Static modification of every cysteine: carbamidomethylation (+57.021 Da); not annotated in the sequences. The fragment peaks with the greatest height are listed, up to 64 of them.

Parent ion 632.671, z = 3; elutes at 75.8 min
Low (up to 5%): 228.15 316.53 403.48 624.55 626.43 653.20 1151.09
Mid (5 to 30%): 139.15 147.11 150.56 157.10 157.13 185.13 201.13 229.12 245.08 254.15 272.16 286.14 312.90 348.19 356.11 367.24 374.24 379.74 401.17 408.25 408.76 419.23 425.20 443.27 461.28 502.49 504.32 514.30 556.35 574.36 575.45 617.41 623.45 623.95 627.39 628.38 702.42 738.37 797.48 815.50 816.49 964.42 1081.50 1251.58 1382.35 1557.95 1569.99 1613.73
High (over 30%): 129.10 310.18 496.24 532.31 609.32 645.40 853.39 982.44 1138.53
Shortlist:
- IASLFLIGVEDELADYK: 99%
Share of listed intensity explained: 78%
Backbone bonds with an ion: 14 of 16
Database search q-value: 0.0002
From protein: Pre-mRNA-splicing factor cwf5 (cwf5, O59800)
Location: 211-227
Taxon: Schizosaccharomyces pombe
Precursor neutral mass: 1894.991 Da
Order not shown by the fragments: I1-A2, L4-F5
Fragment assignments: 147.11 [y1+] | 310.18 [y2+] | 425.20 [y3+] | 496.24 [y4+] | 609.32 [y5+] | 738.37 [y6+] | 853.39 [y7+] | 982.44 [y8+] | 1081.50 [y9+] | 1138.53 [y10+] | 185.13 [b2+] | 272.16 [b3+] | 532.31 [b5+] | 645.40 [b6+] | 815.50 [b8+] | 129.10 [y1-H2O+] | 964.42 [y8-H2O+] | 254.15 [b3-H2O+] | 367.24 [b4-H2O+] | 514.30 [b5-H2O+] | 627.39 [b6-H2O+] | 797.48 [b8-H2O+] | 157.13 [a2+] | 504.32 [a5+] | 617.41 [a6+] | 157.10 [int. GV] | 229.12 [int. VE] | 245.08 [int. ED] | 286.14 [int. GVE] | 348.19 [int. SLF] | 374.24 [int. LFL] | 401.17 [int. GVED] | 419.23 [int. ASLF] | 461.28 [int. SLFL]

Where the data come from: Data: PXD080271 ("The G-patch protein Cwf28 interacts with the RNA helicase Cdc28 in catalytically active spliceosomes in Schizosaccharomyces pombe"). The biological source of the sample is Schizosaccharomyces pombe. Experimental condition: strain: h- cwf28-TAP::KanMX4; genotype: Cwf28 C-terminally TAP-tagged; material: tandem affinity purification eluate from cells; treatment: bait: Cwf28-TAP; medium: YE + 5S, 32 °C; extract: tandem affinity purification, tryptic digest. Enzyme: trypsin. Setup: LTQ Orbitrap Elite, HCD.